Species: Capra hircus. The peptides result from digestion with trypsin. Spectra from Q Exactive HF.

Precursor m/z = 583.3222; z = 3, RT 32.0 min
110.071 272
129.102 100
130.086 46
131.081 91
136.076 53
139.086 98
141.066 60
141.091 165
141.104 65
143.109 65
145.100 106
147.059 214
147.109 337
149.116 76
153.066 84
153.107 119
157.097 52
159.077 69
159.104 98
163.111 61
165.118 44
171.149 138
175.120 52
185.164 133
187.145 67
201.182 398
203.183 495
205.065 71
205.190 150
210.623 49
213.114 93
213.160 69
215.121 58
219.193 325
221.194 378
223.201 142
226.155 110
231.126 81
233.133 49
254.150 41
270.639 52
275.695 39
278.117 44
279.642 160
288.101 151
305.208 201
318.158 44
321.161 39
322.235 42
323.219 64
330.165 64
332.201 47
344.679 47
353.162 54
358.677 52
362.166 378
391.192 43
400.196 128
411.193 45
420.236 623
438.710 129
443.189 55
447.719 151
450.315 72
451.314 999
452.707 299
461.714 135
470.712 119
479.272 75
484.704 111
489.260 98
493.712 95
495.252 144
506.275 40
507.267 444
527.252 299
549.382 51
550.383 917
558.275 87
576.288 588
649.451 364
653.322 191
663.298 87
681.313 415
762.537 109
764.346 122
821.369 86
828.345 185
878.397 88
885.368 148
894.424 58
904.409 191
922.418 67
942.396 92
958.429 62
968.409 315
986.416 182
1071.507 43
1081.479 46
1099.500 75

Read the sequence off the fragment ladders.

The precursor m/z of 583.3222 at charge 3+ translates to a neutral mass of 1746.945 Da.

y ladder, starting at 19.018 for water plus a proton, read from the C-terminus:
y1 451.314: +432.296 = K(+304.21)
y2 550.383: +99.069 = V
y3 649.451: +99.068 = V
y4 762.537: +113.086 = L/I
Step from the final y ion to the whole peptide (MH+): 985.42 = a gap (residues unknown)

b series (read from the N-terminus; start 1.007, a proton):
b1 420.236: +419.229 = D with the terminal +304.21
b2 507.267: +87.031 = S
b(n) 681.313: +174.046 = perhaps S + S
b(n) 828.345: +147.032 = M(+15.99)
b(n) 885.368: +57.023 = G
b(n) 986.416: +101.048 = T
b(n) 1099.500: +113.084 = L/I
Mass difference, last b ion to MH+ minus H2O: 630.44 = a gap (residues unknown)

Together the steps give [iTRAQ8plex]-DS[174.046 Da]M[Oxidation]GTLVVK[iTRAQ8plex], with each open stretch written as its mass. Read L as L or I.

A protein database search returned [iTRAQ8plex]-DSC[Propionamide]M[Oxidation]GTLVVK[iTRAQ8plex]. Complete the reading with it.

Gap 174.046 -> C[Propionamide] (174.046)
Total: 1746.947 Da calculated, 1746.945 Da from the precursor.

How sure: 0.90
Fragment assignments:
451.314 → y1
550.383 → y2
275.695 → y2²⁺
649.451 → y3
762.537 → y4
420.236 → b1
507.267 → b2
681.313 → b3
828.345 → b4
885.368 → b5
986.416 → b6
1099.500 → b7
489.260 → b2-H2O
663.298 → b3-H2O
764.346 → b4-CH4SO
821.369 → b5-CH4SO
922.418 → b6-CH4SO
968.409 → b6-H2O
1081.479 → b7-H2O
479.272 → a2
653.322 → a3
1071.507 → a7